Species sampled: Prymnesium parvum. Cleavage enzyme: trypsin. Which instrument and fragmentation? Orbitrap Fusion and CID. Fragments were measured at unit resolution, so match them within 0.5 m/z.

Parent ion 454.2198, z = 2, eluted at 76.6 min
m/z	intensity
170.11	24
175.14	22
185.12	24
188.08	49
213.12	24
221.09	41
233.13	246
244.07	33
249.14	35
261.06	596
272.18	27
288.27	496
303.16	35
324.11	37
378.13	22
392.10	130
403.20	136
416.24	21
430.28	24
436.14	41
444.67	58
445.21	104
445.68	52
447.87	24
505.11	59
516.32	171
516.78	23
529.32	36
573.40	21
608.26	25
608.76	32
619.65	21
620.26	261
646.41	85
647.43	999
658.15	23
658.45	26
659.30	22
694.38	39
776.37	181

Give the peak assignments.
{"175.14": "y1 +R", "288.27": "y2 +L", "403.20": "y3 +D", "516.32": "y4 +L", "647.43": "y5 +M", "324.11": "y5++", "776.37": "y6 +E", "261.06": "b2 +ME", "392.10": "b3 +M", "505.11": "b4 +L", "620.26": "b5 +D", "233.13": "a2", "445.21": "parent-H2O++"}

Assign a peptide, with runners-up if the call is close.
MEMLDLR
How sure: almost certain
Competing matches: nothing close

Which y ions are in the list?
y1, y2, y3, y4, y5 and y6.

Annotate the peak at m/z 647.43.
Peak at m/z 647.43, assigned y5: the last 5 residues (MLDLR), charge 1+.